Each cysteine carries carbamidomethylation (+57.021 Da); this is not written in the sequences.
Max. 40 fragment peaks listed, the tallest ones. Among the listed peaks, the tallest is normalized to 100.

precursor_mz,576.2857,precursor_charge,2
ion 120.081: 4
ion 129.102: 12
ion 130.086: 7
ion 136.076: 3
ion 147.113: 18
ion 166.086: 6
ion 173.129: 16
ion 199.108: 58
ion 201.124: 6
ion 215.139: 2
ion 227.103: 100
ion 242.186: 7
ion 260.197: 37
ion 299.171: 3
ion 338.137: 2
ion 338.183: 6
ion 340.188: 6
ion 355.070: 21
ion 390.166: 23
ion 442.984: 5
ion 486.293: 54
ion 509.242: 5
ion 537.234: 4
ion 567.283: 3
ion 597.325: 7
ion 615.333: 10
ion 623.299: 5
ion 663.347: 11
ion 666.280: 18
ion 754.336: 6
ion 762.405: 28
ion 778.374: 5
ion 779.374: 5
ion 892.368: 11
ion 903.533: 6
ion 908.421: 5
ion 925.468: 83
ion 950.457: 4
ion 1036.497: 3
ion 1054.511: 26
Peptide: PEYFEPQ(+0.98)IK
Confidence: 0.99
Modified residues: deamidation on Q7
Elemental formula: C55H78N10O17
Error: +1.9 ppm
Share of listed intensity explained: 82%
Bonds covered: 7 of 8
Assignments: y1 = 147.11, y2 = 260.20, y4 = 486.29, y5 = 615.33, y6 = 762.41, y7 = 925.47, y8 = 1054.51, b2 = 227.10, b3 = 390.17, b4 = 537.23, b5 = 666.28, b7 = 892.37, y1-18 = 129.10, y1-17 = 130.09, y2-18 = 242.19, y5-18 = 597.33, y8-18 = 1036.50, a2 = 199.11, a4 = 509.24, precursor-18^2 = 567.28, internal PQ(+0.98)I = 340.19, Imm-F = 120.08, Imm-Y = 136.08

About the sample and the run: This sample is of Homo sapiens origin. Fragmentation: HCD.